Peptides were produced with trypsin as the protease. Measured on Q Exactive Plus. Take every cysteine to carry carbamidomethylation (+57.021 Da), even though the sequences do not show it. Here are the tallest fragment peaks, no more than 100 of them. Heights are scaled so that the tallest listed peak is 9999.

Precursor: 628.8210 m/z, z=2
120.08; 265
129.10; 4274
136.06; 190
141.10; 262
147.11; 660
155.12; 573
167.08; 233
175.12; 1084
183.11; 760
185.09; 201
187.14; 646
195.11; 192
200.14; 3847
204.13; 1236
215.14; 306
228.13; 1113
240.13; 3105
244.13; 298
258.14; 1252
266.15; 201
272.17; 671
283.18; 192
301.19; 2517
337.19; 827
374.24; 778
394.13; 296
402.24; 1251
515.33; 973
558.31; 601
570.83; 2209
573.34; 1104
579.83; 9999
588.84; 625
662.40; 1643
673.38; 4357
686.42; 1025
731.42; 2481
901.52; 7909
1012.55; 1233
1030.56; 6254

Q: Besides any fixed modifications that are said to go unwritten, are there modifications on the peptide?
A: Yes. Reportable: phosphorylation on S5.

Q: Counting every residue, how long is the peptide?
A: 11 residues long.

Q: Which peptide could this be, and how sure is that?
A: KEGLS[+79.9663]FLGGLR (confidence 99%)

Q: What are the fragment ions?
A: Imm-F at 120.08, y1 at 175.12, int. LGG at 228.13, b2-H2O at 240.13, b2 at 258.14, y4 at 402.24, y5 at 515.33, parent-H3PO4++ at 579.83, y6 at 662.40, y7-H3PO4 at 731.42, y9-H3PO4 at 901.52, y10-H3PO4 at 1030.56